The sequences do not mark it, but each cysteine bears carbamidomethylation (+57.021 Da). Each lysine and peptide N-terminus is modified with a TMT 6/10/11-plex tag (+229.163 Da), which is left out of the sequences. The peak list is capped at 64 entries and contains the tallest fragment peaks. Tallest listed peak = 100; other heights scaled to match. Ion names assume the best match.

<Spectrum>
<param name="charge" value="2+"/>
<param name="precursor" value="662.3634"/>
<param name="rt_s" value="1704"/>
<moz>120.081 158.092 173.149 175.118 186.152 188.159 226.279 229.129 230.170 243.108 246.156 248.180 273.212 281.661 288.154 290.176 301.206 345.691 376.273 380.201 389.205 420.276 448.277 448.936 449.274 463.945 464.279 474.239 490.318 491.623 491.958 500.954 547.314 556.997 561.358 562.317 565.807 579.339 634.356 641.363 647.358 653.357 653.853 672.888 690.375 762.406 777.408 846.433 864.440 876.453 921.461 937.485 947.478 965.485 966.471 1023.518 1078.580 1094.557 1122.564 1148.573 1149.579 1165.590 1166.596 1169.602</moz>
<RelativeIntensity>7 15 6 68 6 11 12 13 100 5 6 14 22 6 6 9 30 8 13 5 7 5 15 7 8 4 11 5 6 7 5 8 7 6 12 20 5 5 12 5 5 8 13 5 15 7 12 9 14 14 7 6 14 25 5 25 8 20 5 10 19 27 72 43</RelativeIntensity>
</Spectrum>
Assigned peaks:
120.081 imm F
158.092 y1-NH3
175.118 y1
229.129 y2-NH3
230.170 whole tag
243.108 int. NQ
246.156 y2
273.212 a1
301.206 b1
389.205 int. SSTL
420.276 a2
448.277 b2
547.314 y5
562.317 b3
634.356 y6
653.357 prec-H2O(2+)
653.853 prec-NH3(2+)
690.375 b4
762.406 y7
777.408 b5
846.433 b6-H2O
864.440 b6
876.453 y8
947.478 b7-H2O
965.485 b7
1023.518 y9
1078.580 b8
Suggested sequence: AFNQSSTLAR (99%)
Calculated monoisotopic mass: 1322.7146 Da
Share of listed intensity explained: 54%
Cleavages seen: 9 of 9
Measured neutral mass: 1322.712 Da
Order not shown by the fragments: none

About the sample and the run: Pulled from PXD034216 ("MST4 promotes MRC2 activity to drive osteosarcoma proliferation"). The sample under study is from Homo sapiens. Experimental condition: strain: SaOS-2; material: osteosarcoma cells; tmt mix: MST4 overexpression and empty vector control, three replicates each. The digesting enzyme was trypsin. Instrument used: Orbitrap Fusion. Fragmentation used: HCD.